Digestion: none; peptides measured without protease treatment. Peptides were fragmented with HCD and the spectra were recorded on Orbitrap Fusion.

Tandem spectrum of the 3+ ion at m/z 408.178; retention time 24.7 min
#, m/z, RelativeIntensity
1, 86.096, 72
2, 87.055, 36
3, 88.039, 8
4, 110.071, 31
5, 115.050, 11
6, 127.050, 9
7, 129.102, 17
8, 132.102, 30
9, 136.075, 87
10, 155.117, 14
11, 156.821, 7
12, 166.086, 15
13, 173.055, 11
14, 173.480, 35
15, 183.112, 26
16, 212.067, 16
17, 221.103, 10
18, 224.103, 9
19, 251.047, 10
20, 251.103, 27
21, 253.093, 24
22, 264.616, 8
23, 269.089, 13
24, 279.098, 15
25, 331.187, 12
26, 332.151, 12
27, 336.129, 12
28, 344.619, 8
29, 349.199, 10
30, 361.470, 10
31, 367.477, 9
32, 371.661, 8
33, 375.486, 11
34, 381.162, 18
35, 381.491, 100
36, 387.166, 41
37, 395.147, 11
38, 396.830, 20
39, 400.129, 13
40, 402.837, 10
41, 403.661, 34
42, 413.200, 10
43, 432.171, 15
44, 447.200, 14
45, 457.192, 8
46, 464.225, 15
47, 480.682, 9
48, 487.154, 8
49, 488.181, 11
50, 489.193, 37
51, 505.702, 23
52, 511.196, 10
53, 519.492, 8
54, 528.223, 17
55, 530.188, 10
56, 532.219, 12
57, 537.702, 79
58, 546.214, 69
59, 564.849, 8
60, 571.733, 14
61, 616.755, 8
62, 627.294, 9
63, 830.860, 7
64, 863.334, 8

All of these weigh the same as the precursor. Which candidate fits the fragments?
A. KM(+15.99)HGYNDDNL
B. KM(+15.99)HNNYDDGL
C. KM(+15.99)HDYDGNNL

C; KM(+15.99)HDYDGNNL.

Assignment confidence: 99%
Interpreted peaks:
132.102	y1
413.200	b3
528.223	b4
264.616	b4^2+
403.661	b6^2+
863.334	b7
432.171	b7^2+
489.193	b8^2+
546.214	b9^2+
349.199	b3-CH4SO
464.225	b4-CH4SO
511.196	b4-NH3
395.147	b6-NH3^2+
480.682	b8-NH3^2+
537.702	b9-NH3^2+
173.055	int. DG
251.103	int. DY-CO
253.093	int. HD
279.098	int. DY
400.129	int. M(+15.99)HD
86.096	immonium L/I
87.055	immonium N
88.039	immonium D
110.071	immonium H
136.075	immonium Y